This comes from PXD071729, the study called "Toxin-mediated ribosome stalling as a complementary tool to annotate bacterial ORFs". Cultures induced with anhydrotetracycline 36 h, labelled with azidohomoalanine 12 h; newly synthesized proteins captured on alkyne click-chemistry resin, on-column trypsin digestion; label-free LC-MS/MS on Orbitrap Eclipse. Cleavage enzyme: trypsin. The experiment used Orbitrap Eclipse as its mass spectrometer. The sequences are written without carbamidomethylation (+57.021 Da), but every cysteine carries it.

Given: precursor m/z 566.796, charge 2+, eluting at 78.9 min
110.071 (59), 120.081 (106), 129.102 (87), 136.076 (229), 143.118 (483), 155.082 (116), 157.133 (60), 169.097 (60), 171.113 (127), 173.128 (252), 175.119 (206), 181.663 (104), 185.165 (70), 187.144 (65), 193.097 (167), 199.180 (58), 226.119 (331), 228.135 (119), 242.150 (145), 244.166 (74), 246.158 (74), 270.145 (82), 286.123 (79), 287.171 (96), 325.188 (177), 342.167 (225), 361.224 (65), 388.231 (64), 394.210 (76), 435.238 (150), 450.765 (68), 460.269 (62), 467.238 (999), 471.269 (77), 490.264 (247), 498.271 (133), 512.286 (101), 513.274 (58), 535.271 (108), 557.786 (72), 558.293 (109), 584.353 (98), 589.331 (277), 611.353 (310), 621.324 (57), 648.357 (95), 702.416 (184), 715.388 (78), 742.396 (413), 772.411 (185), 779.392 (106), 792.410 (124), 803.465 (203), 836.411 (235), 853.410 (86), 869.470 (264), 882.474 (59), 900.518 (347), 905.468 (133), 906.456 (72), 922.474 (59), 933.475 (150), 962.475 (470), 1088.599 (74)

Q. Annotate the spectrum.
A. y3 +PPE = 342.17, y4 +R = 498.27, y5 +L = 611.35, y6 +M = 742.40, y7 +Y = 905.47, y8 +G = 962.48, b2 +GI = 171.11, b3 +G = 228.14, a2 = 143.12, prec-H2O++ = 557.79, Y immonium = 136.08

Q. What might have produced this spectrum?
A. GIGYMLRPPE
Confidence: firm, 99%
Other contenders: -

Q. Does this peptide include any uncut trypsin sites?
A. None present.